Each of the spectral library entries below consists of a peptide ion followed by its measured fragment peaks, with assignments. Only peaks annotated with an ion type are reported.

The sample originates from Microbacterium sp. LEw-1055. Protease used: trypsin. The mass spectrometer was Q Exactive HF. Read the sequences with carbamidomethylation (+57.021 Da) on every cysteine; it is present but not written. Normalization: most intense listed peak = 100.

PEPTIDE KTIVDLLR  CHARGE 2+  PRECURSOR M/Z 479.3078
72.082 23 imm(V)
84.081 100 imm(K-NH3)
86.097 18 imm(L/I)
175.119 19 y1
401.286 13 y3
728.467 12 y6
829.510 13 y7
Probability: 0.99

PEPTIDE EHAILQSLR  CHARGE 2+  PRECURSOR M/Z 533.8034
86.097 100 imm(L/I)
110.072 62 imm(H)
175.119 44 y1
249.098 95 b2-H2O
267.109 63 b2
320.137 22 b3-H2O
338.145 44 b3
616.371 25 y5
729.452 22 y6
800.496 65 y7
Probability: 0.99